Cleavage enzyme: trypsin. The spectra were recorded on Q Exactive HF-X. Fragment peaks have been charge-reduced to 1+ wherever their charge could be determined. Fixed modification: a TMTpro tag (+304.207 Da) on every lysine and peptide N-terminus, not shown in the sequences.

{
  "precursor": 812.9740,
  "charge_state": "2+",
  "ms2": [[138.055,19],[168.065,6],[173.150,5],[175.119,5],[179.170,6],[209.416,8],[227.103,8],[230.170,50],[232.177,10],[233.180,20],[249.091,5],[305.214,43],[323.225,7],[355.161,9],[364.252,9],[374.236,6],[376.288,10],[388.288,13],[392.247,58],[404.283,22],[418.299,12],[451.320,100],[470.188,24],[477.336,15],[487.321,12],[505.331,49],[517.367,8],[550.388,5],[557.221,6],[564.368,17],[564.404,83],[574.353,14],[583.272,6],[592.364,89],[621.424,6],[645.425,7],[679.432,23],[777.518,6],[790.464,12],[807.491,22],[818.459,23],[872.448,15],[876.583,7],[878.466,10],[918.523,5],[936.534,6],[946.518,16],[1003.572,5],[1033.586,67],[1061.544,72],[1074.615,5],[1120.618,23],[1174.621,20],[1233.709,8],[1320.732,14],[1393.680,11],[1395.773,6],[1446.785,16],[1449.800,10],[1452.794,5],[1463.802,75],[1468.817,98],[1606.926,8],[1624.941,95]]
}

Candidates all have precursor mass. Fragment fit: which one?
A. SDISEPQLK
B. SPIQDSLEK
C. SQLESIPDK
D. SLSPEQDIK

(D)
The matched b and y ions number 6 for A, 4 for B, 4 for C and 15 for D.

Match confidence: 99%
Peak identities: 451.320 y1 | 564.404 y2 | 679.432 y3 | 807.491 y4 | 936.534 y5 | 1033.586 y6 | 1120.618 y7 | 1233.709 y8 | 392.247 b1 | 505.331 b2 | 592.364 b3 | 818.459 b5 | 946.518 b6 | 1061.544 b7 | 1174.621 b8 | 790.464 y4-NH3 | 918.523 y5-H2O | 487.321 b2-H2O | 574.353 b3-H2O | 364.252 a1 | 477.336 a2 | 564.368 a3 | 1624.941 precursor | 227.103 int(PE) | 355.161 int(PEQ) | 470.188 int(PEQD) | 583.272 int(PEQDI) | 305.214 tag ion